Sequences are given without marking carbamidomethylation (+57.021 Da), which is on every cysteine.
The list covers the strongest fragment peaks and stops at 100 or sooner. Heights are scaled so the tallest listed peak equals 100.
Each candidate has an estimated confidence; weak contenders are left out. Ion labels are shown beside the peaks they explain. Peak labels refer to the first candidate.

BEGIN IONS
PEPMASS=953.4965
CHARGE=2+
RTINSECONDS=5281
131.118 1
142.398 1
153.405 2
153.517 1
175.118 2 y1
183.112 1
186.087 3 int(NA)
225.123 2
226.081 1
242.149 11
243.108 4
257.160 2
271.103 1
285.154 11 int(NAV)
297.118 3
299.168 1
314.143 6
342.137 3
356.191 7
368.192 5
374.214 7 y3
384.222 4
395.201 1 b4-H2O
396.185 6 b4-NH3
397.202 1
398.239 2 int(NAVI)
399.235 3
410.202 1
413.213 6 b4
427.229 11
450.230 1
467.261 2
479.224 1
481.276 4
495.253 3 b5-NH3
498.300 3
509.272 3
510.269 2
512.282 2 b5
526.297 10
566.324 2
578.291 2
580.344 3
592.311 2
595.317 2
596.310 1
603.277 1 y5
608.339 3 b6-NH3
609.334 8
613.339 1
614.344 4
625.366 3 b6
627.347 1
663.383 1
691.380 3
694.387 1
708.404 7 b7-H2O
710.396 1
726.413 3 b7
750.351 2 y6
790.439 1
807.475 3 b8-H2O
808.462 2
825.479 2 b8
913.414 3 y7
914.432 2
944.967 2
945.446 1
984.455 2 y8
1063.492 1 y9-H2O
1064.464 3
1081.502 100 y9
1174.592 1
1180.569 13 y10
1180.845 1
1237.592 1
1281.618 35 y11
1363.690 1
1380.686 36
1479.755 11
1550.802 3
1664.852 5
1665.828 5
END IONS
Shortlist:
  INNAVITVPAYFNDAQR, probability 98%
Formula: C85H132N24O26
Precursor mass error: +2.1 ppm
Intensity explained: 52%
Bond coverage: 11 of 16

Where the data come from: Digestion of the proteins employed trypsin. Setup: Q Exactive HF, HCD.